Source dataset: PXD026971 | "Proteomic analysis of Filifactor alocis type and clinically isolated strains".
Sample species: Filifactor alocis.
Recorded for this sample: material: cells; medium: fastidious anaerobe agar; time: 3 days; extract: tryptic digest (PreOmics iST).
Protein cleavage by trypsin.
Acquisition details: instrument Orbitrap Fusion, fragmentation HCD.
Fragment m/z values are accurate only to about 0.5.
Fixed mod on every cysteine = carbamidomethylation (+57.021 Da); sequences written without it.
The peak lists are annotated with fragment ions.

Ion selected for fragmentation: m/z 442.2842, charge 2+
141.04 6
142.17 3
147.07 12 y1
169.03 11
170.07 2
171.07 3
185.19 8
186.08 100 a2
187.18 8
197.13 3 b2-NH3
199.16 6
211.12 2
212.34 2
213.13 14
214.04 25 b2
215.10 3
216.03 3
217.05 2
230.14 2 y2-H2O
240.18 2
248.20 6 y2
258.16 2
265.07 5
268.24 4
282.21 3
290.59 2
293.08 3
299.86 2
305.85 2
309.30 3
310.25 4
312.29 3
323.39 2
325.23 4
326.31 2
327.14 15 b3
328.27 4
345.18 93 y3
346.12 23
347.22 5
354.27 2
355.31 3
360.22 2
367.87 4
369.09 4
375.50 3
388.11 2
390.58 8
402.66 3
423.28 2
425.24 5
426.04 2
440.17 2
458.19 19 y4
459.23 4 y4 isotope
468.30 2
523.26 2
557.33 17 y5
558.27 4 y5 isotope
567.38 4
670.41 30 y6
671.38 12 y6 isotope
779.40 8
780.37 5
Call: NVIVIPTK
Estimated confidence: 0.99
Runners-up: nothing close
Modified residues: none; Formula: C41H74N10O11; Monoisotopic mass: 882.5539 Da; Precursor error: -0.0 ppm; Cleavages seen: 6 of 7; Protein: DAK2 domain fusion protein YloV (HMPREF0389_00868, D6GQ93); Location: 396-403; Organism: Filifactor alocis; Residues the ladder does not order: N1-V2